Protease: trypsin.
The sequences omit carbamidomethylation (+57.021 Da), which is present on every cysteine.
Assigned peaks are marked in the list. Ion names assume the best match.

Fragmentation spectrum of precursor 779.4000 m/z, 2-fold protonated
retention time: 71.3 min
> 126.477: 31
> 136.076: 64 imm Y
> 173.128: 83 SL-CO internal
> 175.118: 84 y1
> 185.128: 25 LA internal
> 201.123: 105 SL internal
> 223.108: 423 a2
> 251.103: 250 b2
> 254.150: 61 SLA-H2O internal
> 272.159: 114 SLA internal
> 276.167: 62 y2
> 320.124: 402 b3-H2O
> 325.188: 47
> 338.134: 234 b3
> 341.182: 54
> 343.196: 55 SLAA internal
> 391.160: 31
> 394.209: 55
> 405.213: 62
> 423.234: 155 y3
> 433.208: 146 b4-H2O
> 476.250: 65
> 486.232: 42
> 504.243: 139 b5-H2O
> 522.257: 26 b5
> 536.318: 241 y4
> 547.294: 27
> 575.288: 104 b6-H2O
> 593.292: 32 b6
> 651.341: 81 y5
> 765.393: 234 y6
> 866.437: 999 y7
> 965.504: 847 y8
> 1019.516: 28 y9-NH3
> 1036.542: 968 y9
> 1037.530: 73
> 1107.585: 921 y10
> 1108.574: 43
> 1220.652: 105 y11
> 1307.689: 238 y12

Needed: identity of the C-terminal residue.
R, arginine.

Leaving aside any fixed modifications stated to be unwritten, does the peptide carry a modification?
No, none.

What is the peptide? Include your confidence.
SYSLAAVTNDIFTR
Probability correct: 99%
Lower-ranked matches: n/a

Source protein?
CobW/HypB/UreG nucleotide-binding domain-containing protein (SMACR_06217, A0A8S8ZUL7), residues 89 to 102.